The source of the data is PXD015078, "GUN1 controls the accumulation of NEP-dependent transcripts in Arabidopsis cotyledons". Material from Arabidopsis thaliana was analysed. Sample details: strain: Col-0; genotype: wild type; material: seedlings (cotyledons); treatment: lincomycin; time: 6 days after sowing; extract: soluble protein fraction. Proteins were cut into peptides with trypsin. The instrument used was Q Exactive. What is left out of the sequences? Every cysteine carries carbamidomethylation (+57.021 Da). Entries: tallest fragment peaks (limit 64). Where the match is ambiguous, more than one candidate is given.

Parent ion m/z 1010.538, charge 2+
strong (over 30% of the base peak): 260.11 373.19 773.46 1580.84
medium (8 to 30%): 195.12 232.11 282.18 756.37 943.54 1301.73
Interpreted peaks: 773.46: y8, 943.54: y10, 1301.73: y14, 260.11: b2, 373.19: b3, 232.11: a2
Candidate: VCIVSCGLSTGLGATLNVAK (90%)
Elemental formula: C85H150N24O28S2
Monoisotopic mass: 2019.0493 Da
Matched intensity: 72%
Bond coverage: 5 of 19
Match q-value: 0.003
Neutral mass: 2019.061 Da
Order not shown by the fragments: V1-C2, V4-C6, G7-T10, G11-L12, G13-K20